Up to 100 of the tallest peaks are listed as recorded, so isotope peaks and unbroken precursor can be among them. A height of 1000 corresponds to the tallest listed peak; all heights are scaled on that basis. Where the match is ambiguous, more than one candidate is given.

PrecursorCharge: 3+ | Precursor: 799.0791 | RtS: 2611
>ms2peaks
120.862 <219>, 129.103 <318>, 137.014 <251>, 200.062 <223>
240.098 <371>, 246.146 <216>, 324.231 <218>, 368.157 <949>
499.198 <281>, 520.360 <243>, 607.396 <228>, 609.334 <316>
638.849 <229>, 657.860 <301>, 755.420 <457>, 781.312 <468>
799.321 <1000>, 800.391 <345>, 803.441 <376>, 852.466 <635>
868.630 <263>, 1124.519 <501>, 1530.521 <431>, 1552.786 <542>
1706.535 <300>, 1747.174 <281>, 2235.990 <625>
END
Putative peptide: (pyro)-QQQMPPPPPPPPPPPPAGGTGGKGK
Match confidence: 0.90
PTMs: cyclisation to pyroglutamate on the N-terminus; Chemical formula: C109H167N29O30S; Calculated mass: 2394.2154 Da; Explained intensity: 27%; Bond coverage: 6 of 24; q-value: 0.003; From protein: Insulin receptor substrate 4 (IRS4, O14654)
Marked peaks: y14^2 at 609.334; y15^2 at 657.860; y18^2 at 803.441; b2 at 240.098; b3 at 368.157; b4 at 499.198; y1-H2O at 129.103

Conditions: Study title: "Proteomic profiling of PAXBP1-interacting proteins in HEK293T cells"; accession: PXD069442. The sample comes from Homo sapiens. The study maps the protein interaction network of the spliceosome assembly factor PAXBP1 in HEK293T cells to understand how it mediates spliceosome assembly and alternative splicing. Recorded for this sample: strain: HEK293T; material: cells; extract: in-gel tryptic digest of gel slices. The peptides come from proteins digested with trypsin. These are HCD spectra acquired on Orbitrap Fusion.